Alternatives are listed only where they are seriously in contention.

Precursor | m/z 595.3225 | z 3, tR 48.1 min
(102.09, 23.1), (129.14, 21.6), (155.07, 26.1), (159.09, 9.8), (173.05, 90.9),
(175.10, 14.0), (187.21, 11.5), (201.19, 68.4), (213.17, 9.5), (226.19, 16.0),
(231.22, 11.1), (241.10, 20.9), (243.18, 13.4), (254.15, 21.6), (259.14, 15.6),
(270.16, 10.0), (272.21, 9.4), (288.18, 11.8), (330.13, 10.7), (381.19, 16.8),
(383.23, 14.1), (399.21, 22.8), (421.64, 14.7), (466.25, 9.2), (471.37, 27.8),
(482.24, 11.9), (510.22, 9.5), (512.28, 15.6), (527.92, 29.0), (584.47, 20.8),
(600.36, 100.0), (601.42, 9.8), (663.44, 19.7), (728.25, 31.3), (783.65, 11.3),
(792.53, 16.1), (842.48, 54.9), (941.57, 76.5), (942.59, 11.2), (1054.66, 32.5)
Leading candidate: AEEEGTLIVNKPQSLR - 0.99
PTMs: none
Error: -1.1 ppm
Explained intensity: 67%
Order not shown by the fragments: A1-E2, G5-T6, N10-K11, P12-S14
Ions assigned: a2 at 173.05, y1 at 175.10, b2 at 201.19, y2-H2O at 270.16, y2 at 288.18, b3 at 330.13, y8++ at 471.37, y9++ at 527.92, y10++ at 584.47, y5 at 600.36, y5 M+1 at 601.42, y12++ at 663.44, y13++ at 728.25, y14-H2O++ at 783.65, y14++ at 792.53, y7 at 842.48, y8 at 941.57, y8 M+1 at 942.59, y9 at 1054.66

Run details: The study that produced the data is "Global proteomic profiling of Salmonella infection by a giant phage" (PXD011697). This one is from Salmonella phage SPN3US. Experimental condition: material: cells; medium: M9CA medium with glucose. The digestion used trypsin. The mass spectrometer used for acquisition was Orbitrap Fusion Lumos. Expect fragment mass errors of up to 0.5 m/z.